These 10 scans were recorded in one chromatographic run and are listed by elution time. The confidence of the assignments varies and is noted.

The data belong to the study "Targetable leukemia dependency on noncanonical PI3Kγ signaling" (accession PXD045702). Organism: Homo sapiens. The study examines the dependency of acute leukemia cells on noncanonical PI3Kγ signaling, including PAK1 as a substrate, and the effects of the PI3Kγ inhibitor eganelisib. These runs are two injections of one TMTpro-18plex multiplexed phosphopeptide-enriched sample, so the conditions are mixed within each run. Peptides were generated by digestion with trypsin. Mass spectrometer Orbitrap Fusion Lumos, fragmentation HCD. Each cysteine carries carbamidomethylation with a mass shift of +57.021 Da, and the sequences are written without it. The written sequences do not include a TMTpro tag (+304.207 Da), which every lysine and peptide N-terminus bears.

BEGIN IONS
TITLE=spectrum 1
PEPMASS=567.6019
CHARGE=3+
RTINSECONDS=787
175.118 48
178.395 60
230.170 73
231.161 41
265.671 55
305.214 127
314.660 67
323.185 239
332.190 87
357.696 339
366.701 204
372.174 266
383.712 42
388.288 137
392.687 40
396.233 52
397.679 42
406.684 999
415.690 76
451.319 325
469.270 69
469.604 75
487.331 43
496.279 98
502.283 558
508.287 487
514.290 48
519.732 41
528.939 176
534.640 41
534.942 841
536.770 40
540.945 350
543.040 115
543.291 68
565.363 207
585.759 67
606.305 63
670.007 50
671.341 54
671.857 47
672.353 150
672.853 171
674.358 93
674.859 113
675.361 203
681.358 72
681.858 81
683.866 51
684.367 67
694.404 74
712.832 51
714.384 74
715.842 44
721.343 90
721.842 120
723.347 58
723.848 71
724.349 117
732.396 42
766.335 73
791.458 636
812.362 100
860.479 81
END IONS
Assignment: RS[+79.9663]DS[+79.9663]PENK
How sure: almost certain, 99%
Marked peaks: 231.16 -> b1²⁺ | 265.67 -> b2-H3PO4²⁺ | 305.21 -> whole tag | 314.66 -> b2²⁺ | 323.19 -> b3-H3PO4²⁺ | 372.17 -> b3²⁺ | 396.23 -> y4²⁺ | 406.68 -> b4-H3PO4²⁺ | 451.32 -> y1 | 519.73 -> b6-H3PO4²⁺ | 534.94 -> p-H3PO4³⁺ | 565.36 -> y2 | 694.40 -> y3 | 791.46 -> y4 | 812.36 -> b4-H3PO4 | 860.48 -> y5-H3PO4

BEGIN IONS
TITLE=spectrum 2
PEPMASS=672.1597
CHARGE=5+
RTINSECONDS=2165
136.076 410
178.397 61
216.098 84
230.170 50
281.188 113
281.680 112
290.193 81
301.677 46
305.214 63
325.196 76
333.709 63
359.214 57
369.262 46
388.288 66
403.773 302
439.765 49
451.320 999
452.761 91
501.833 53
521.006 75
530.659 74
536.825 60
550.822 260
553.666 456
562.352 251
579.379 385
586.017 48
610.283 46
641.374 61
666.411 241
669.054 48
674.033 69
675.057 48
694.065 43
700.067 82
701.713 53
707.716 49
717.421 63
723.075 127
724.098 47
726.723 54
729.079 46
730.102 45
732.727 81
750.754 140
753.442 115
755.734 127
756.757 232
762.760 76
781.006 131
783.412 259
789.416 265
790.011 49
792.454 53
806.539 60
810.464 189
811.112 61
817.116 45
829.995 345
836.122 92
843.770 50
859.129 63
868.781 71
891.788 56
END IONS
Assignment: KS[+79.9663]PVGKS[+79.9663]PPSTGSTYGSSQK
How sure: more likely than not, 80%
Next best: KS[+79.9663]PVGKSPPS[+79.9663]TGSTYGSSQK, less likely, 5%; KS[+79.9663]PVGKSPPSTGS[+79.9663]TYGSSQK, less likely, 5%
Marked peaks under the best match: 136.08 -> Imm-Y | 216.10 -> int SQ | 281.68 -> y2-NH3²⁺ | 290.19 -> y2²⁺ | 305.21 -> whole tag | 325.20 -> y3-NH3²⁺ | 333.71 -> y3²⁺ | 369.26 -> b1²⁺ | 403.77 -> b2-H3PO4²⁺ | 451.32 -> y1 | 452.76 -> b2²⁺ | 501.83 -> b4-H3PO4²⁺ | 530.66 -> b6³⁺ | 550.82 -> b4²⁺ | 562.35 -> y2-NH3 | 579.38 -> y2 | 666.41 -> y3 | 732.73 -> b12³⁺ | 753.44 -> y4 | 792.45 -> y5-H2O | 806.54 -> b2-H3PO4 | 810.46 -> y5 | 830.00 -> b7-H3PO4²⁺ | 868.78 -> b16³⁺

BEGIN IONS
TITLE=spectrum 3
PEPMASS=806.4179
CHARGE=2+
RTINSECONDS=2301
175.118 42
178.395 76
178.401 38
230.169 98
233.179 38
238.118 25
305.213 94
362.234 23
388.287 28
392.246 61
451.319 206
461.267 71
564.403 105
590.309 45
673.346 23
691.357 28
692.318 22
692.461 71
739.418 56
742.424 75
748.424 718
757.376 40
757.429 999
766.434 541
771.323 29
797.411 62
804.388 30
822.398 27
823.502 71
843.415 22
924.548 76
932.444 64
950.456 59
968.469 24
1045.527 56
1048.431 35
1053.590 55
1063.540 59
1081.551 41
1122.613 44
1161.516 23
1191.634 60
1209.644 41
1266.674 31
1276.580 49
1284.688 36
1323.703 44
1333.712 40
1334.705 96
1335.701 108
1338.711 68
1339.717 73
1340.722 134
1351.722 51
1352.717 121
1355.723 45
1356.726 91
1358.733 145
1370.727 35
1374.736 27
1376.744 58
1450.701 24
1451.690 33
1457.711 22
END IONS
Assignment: SS[+79.9663]ETMQLK
How sure: almost certain, 98%
Marked peaks: 305.21 -> whole tag | 392.25 -> b1 | 451.32 -> y1 | 461.27 -> b2-H3PO4 | 564.40 -> y2 | 590.31 -> b3-H3PO4 | 691.36 -> b4-H3PO4 | 692.46 -> y3 | 757.43 -> p-H3PO4²⁺ | 771.32 -> b4-H2O | 797.41 -> p-H2O²⁺ | 822.40 -> b5-H3PO4 | 823.50 -> y4 | 924.55 -> y5 | 950.46 -> b6-H3PO4 | 1048.43 -> b6 | 1053.59 -> y6 | 1063.54 -> b7-H3PO4 | 1122.61 -> y7-H3PO4 | 1161.52 -> b7

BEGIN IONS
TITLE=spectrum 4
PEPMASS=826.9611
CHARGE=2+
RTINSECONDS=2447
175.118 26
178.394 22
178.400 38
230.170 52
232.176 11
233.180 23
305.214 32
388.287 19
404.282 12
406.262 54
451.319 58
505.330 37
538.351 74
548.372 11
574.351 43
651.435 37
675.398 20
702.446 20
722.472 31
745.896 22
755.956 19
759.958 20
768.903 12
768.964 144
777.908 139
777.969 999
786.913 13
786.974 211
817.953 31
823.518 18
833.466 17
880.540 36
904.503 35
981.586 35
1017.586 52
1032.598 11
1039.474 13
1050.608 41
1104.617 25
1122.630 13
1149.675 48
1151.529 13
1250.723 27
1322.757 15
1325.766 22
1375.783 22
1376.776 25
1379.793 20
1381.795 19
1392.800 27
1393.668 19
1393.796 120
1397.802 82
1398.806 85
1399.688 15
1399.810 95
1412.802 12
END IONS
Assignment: TVS[+79.9663]TGTALSK
How sure: almost certain, 99%
Marked peaks: 305.21 -> whole tag | 406.26 -> b1 | 451.32 -> y1 | 505.33 -> b2 | 538.35 -> y2 | 574.35 -> b3-H3PO4 | 651.44 -> y3 | 675.40 -> b4-H3PO4 | 722.47 -> y4 | 777.97 -> p-H3PO4²⁺ | 817.95 -> p-H2O²⁺ | 823.52 -> y5 | 833.47 -> b6-H3PO4 | 880.54 -> y6 | 904.50 -> b7-H3PO4 | 981.59 -> y7 | 1017.59 -> b8-H3PO4 | 1050.61 -> y8-H3PO4 | 1104.62 -> b9-H3PO4 | 1149.68 -> y9-H3PO4

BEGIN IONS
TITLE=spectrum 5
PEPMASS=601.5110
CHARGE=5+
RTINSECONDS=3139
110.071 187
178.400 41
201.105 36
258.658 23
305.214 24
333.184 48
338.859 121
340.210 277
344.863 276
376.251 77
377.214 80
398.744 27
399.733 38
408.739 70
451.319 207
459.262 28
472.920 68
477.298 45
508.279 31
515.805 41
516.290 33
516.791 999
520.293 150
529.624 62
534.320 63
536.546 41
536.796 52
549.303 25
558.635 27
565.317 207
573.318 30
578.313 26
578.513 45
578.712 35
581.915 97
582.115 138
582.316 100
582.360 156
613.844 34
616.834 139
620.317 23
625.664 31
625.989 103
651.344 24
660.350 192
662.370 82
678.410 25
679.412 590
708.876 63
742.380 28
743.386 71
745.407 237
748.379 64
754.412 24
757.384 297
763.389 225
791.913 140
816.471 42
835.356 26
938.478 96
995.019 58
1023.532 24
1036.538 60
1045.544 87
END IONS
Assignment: ATGNDLRPPPPS[+79.9663]PSSDLTHPMK
How sure: highly likely, 95%
Marked peaks: 110.07 -> Imm-H | 305.21 -> whole tag | 340.21 -> y3²⁺ | 376.25 -> b1 | 408.74 -> y4²⁺ | 451.32 -> y1 | 459.26 -> y5²⁺ | 472.92 -> y10³⁺ | 477.30 -> b2 | 508.28 -> b7-NH3²⁺ | 515.81 -> y6²⁺ | 516.79 -> b7²⁺ | 534.32 -> b3 | 565.32 -> b8²⁺ | 573.32 -> y7²⁺ | 581.92 -> p-H3PO4⁵⁺ | 582.12 -> p-H3PO4⁵⁺ iso1 | 582.32 -> p-H3PO4⁵⁺ iso2 | 582.36 -> y2 | 613.84 -> b9²⁺ | 616.83 -> y8²⁺ | 651.34 -> y9-H2O²⁺ | 660.35 -> y9²⁺ | 662.37 -> b10²⁺ | 679.41 -> y3 | 708.88 -> y10²⁺ | 743.39 -> y11-H3PO4²⁺ | 745.41 -> b12-H3PO4²⁺ | 763.39 -> b5 | 791.91 -> y12-H3PO4²⁺ | 816.47 -> y4 | 938.48 -> b16-H3PO4²⁺ | 995.02 -> b17-H3PO4²⁺ | 1045.54 -> b18-H3PO4²⁺

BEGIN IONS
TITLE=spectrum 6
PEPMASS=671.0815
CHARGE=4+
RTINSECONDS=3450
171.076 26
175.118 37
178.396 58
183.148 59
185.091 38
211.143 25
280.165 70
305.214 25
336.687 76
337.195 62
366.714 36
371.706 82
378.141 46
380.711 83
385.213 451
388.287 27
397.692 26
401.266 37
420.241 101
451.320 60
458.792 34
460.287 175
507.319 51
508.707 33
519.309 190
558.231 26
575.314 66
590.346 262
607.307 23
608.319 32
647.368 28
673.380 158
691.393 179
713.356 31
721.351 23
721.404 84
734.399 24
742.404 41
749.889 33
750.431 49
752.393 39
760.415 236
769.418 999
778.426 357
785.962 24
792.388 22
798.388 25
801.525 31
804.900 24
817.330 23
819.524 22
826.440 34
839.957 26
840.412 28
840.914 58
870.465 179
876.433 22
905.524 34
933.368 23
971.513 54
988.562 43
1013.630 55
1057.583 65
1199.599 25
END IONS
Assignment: DVATSPIS[+79.9663]PTENNTTPPDALTR
How sure: highly likely, 95%
Next best: DVATSPISPT[+79.9663]ENNTTPPDALTR, less likely, 5%
Marked peaks under the best match: 175.12 -> y1 | 183.15 -> int PI-CO | 185.09 -> int SP | 211.14 -> int PI | 305.21 -> whole tag | 336.69 -> y6²⁺ | 378.14 -> int PIS[+79.9663] | 385.21 -> y7²⁺ | 420.24 -> b1 | 460.29 -> y4 | 519.31 -> b2 | 575.31 -> y5 | 590.35 -> b3 | 673.38 -> b4-H2O | 691.39 -> b4 | 750.43 -> a5 | 752.39 -> y7-NH3 | 760.42 -> b5-H2O | 769.42 -> y7 | 778.43 -> b5 | 798.39 -> y15-H3PO4²⁺ | 870.47 -> y8 | 971.51 -> y9 | 988.56 -> b7 | 1057.58 -> b8-H3PO4 | 1199.60 -> y11

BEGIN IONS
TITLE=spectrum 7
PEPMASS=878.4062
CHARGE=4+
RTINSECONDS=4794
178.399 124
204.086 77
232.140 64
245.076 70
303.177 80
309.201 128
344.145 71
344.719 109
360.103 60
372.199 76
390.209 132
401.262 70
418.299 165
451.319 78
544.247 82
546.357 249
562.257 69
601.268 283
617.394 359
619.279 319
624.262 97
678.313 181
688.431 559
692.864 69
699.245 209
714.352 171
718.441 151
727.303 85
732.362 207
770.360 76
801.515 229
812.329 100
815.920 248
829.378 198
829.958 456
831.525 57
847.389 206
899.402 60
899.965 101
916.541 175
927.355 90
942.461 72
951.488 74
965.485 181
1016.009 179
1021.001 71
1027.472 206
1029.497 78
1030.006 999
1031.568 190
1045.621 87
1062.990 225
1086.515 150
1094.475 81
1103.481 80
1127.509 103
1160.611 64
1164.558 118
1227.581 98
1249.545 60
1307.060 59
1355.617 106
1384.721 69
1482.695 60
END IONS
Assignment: LQAALDDEEAGGRPAMEPGNGSLDLGGDS[+79.9663]AGR
How sure: almost certain, 98%
Marked peaks: 232.14 -> y2 | 245.08 -> int DE | 303.18 -> y3 | 344.15 -> int LDD | 360.10 -> int DDE | 372.20 -> y4-H3PO4 | 418.30 -> b1 | 544.25 -> y6-H3PO4 | 546.36 -> b2 | 601.27 -> y7-H3PO4 | 617.39 -> b3 | 688.43 -> b4 | 699.25 -> y7 | 714.35 -> y8-H3PO4 | 801.52 -> b5 | 812.33 -> y8 | 815.92 -> b13²⁺ | 829.38 -> y9-H3PO4 | 899.97 -> b15²⁺ | 916.54 -> b6 | 927.36 -> y9 | 942.46 -> y10-H3PO4 | 965.49 -> b16²⁺ | 1021.00 -> b17-H2O²⁺ | 1029.50 -> y11-H3PO4 | 1030.01 -> b17²⁺ | 1031.57 -> b7 | 1086.52 -> y12-H3PO4 | 1160.61 -> b8 | 1227.58 -> b22-NH3²⁺

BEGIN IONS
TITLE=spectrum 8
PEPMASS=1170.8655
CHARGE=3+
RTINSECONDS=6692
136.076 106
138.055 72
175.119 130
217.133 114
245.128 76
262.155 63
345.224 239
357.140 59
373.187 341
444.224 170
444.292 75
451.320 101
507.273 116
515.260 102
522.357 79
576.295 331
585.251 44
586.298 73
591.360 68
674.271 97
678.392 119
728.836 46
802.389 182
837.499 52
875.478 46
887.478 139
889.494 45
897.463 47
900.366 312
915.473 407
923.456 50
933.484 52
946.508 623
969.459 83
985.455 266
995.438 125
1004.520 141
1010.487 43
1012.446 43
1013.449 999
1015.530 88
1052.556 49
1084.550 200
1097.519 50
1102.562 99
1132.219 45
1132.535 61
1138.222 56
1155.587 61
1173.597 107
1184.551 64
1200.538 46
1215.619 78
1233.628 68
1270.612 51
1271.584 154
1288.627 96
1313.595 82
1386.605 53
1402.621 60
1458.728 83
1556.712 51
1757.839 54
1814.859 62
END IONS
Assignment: SDS[+79.9663]PEIPFQAAAGPSDGLDASS[+79.9663]PGNSFVGLR
How sure: highly likely, 95%
Marked peaks: 175.12 -> y1 | 217.13 -> int PF-CO | 245.13 -> int PF | 345.22 -> y3 | 357.14 -> int GPSD | 373.19 -> int PFQ | 444.22 -> int PFQA | 444.29 -> y4 | 507.27 -> b2 | 515.26 -> int PFQAA | 576.30 -> b3-H3PO4 | 585.25 -> int PSDGLD | 586.30 -> int PFQAAA | 591.36 -> y5 | 674.27 -> b3 | 678.39 -> y6 | 802.39 -> b5-H3PO4 | 900.37 -> b5 | 915.47 -> b6-H3PO4 | 946.51 -> y9 | 985.46 -> a6 | 995.44 -> b6-H2O | 1013.45 -> b6 | 1015.53 -> y10-H3PO4 | 1102.56 -> y11-H3PO4 | 1173.60 -> y12-H3PO4 | 1200.54 -> y11 | 1271.58 -> y12 | 1288.63 -> y13-H3PO4 | 1386.61 -> y13 | 1458.73 -> y15-H3PO4 | 1556.71 -> y15 | 1757.84 -> y18-H3PO4 | 1814.86 -> y19-H3PO4

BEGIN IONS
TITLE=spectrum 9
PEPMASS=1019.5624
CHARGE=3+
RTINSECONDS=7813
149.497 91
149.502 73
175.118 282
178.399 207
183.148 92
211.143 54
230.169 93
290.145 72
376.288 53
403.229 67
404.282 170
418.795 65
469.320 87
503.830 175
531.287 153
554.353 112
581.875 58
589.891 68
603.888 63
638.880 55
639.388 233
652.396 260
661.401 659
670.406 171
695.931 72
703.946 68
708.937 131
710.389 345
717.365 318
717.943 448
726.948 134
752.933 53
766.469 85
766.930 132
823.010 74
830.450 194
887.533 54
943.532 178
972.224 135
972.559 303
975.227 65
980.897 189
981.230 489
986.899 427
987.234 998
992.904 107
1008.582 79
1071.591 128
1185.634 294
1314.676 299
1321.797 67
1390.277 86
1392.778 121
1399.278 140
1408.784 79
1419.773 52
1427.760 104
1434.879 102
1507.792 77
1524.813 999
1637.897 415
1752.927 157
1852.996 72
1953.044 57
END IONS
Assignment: VKTS[+79.9663]TVDLPIENQLLWQIDR
How sure: highly likely, 95%
Marked peaks: 175.12 -> y1 | 183.15 -> int LP-CO | 211.14 -> int LP | 290.15 -> y2 | 376.29 -> a1 | 403.23 -> y3 | 404.28 -> b1 | 418.80 -> b2²⁺ | 469.32 -> b3²⁺ | 503.83 -> b4-H3PO4²⁺ | 531.29 -> y4 | 554.35 -> b5-H3PO4²⁺ | 603.89 -> b6-H3PO4²⁺ | 661.40 -> b7-H3PO4²⁺ | 710.39 -> b7²⁺ | 717.37 -> y5 | 717.94 -> b8-H3PO4²⁺ | 766.47 -> b9-H3PO4²⁺ | 766.93 -> b8²⁺ | 823.01 -> b10-H3PO4²⁺ | 830.45 -> y6 | 887.53 -> b11-H3PO4²⁺ | 943.53 -> y7 | 986.90 -> p-H3PO4³⁺ | 987.23 -> p-H3PO4³⁺ iso1 | 1008.58 -> b13-H3PO4²⁺ | 1071.59 -> y8 | 1185.63 -> y9 | 1314.68 -> y10 | 1321.80 -> b7-H3PO4 | 1392.78 -> b19-H3PO4²⁺ | 1419.77 -> b7 | 1427.76 -> y11 | 1434.88 -> b8-H3PO4 | 1507.79 -> y12-NH3 | 1524.81 -> y12 | 1637.90 -> y13 | 1752.93 -> y14 | 1953.04 -> y16

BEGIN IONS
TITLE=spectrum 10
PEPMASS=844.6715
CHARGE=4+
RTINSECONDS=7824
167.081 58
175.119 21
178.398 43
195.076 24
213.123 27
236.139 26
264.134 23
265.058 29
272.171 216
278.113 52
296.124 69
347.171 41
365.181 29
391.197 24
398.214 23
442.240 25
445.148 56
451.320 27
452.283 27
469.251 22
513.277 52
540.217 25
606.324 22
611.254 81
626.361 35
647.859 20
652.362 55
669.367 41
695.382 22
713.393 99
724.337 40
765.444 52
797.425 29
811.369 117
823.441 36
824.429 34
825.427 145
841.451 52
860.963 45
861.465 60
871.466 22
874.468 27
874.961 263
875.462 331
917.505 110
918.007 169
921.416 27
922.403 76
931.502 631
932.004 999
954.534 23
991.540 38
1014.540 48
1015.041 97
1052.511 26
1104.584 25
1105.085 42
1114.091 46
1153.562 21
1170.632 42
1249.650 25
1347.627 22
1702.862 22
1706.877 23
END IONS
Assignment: FAELPEFRPEEVLPS[+79.9663]PTLQSLATS[+79.9663]PR
How sure: highly likely, 90%
Next best: FAELPEFRPEEVLPS[+79.9663]PTLQSLAT[+79.9663]SPR, less likely, 5%
Marked peaks under the best match: 175.12 -> y1 | 265.06 -> int PS[+79.9663] | 272.17 -> y2 | 442.24 -> y4-H3PO4 | 452.28 -> b1 | 513.28 -> y5-H3PO4 | 540.22 -> y4 | 611.25 -> y5 | 626.36 -> y6-H3PO4 | 647.86 -> b8²⁺ | 652.36 -> b3 | 713.39 -> y7-H3PO4 | 724.34 -> y6 | 765.44 -> b4 | 811.37 -> y7 | 825.43 -> b11²⁺ | 841.45 -> y8-H3PO4 | 874.96 -> b12²⁺ | 875.46 -> b12²⁺ iso1 | 921.42 -> y8-H2O | 922.40 -> y8-NH3 | 931.50 -> b13²⁺ | 932.00 -> b13²⁺ iso1 | 954.53 -> y9-H3PO4 | 991.54 -> b6 | 1014.54 -> b15-H3PO4²⁺ | 1015.04 -> b15-H3PO4²⁺ iso1 | 1052.51 -> y9 | 1153.56 -> y10